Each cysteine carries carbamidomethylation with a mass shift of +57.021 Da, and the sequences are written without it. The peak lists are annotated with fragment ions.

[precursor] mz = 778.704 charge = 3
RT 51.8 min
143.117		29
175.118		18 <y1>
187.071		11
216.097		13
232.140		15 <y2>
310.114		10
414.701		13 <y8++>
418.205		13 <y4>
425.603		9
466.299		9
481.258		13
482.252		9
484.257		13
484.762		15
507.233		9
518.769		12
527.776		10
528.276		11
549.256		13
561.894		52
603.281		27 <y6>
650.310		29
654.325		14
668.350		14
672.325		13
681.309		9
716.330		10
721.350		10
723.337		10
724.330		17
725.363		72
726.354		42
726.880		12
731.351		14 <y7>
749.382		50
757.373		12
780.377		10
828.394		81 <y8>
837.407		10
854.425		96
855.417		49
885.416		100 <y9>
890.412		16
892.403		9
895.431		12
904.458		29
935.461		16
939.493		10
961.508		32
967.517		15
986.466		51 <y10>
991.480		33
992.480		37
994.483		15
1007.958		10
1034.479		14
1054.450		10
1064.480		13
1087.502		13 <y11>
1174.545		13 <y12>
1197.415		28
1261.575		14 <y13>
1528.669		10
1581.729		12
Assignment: [Acetyl]-M[Oxidation]VLAVSDGELSSTTGPQGQGEGR
Confidence in the match: 99%
Mods: acetylation on the N-terminus and oxidation on M1; Chemical formula: C94H156N28O39S; Backbone bonds with an ion: 11 of 22; Protein: Regulator of G-protein signaling 14 (RGS14, O43566); Location: 15-37; Taxon: Homo sapiens; Order not fixed by the main ion series: M1-L10, G18-Q19, G20-E21

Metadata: organism=Homo sapiens. Conditions of this sample: strain: NB4; material: cells; medium: RPMI-1640; method: label-free nanoLC-MS/MS, Q Exactive, Top10 HCD. Protease for the digest: trypsin. The peptide ions were fragmented by HCD.